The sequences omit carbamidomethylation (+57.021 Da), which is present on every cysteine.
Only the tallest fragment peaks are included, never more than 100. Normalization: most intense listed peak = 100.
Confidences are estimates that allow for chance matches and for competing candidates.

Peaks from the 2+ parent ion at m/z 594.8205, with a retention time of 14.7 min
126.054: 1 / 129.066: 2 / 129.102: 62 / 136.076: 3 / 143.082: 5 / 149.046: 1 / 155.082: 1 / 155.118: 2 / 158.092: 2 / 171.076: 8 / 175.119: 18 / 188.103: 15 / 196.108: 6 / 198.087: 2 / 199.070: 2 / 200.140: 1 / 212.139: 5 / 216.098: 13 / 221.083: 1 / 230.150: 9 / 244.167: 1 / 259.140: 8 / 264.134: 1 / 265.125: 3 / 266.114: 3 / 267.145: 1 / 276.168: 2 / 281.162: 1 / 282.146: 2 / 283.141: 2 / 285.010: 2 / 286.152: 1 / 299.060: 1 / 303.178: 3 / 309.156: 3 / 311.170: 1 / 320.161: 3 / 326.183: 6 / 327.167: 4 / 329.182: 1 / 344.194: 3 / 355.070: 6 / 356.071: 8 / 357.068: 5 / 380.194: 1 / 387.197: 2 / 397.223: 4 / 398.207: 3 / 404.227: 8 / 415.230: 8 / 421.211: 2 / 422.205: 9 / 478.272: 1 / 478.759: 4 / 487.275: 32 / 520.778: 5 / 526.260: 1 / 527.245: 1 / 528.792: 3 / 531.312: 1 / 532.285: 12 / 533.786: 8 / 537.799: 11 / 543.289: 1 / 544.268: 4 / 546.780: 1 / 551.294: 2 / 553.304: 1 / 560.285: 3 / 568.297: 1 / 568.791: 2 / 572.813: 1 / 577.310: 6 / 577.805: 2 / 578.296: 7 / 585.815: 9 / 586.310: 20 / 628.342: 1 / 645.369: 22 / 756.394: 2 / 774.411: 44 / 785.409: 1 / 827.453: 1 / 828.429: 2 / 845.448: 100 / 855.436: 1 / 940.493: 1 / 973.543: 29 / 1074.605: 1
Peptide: NTKAELQTQR (prob. 99%)
Modified residues: none; Calculated mass: 1187.6258 Da; Mass error: +0.5 ppm; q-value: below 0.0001; Protein: C1q domain-containing protein (LOC127369262, A0A8C4H1B5); Protein positions: 54-63; Organism: Dicentrarchus labrax
Peaks accounted for: y1 at 175.119, y2 at 303.178, y3 at 404.227, y4 at 532.285, y5 at 645.369, y6 at 774.411, y7 at 845.448, y8 at 973.543, y8 2+ at 487.275, y9 2+ at 537.799, b2 at 216.098, b3 at 344.194, b4 at 415.230, b5 at 544.268, b6 2+ at 329.182, b7 at 785.409, y1-NH3 at 158.092, y2-NH3 at 286.152, y3-NH3 at 387.197, y5-NH3 at 628.342, y6-H2O at 756.394, y7-NH3 at 828.429, y8-H2O 2+ at 478.272, y8-NH3 2+ at 478.759, y9-H2O 2+ at 528.792, b2-H2O at 198.087, b2-NH3 at 199.070, b3-H2O at 326.183, b3-NH3 at 327.167, b4-H2O at 397.223, b4-NH3 at 398.207, b5-H2O at 526.260, b5-NH3 at 527.245, a2 at 188.103, precursor-H2O 2+ at 585.815, precursor-NH3 2+ at 586.310, internal KA at 200.140, internal TK-H2O at 212.139, internal TK at 230.150

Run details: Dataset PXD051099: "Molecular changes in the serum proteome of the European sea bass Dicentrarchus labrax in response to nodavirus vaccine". The sample derives from Dicentrarchus labrax. The sample: material: blood serum. Proteins were digested with trypsin. These spectra were measured on Orbitrap Exploris 480.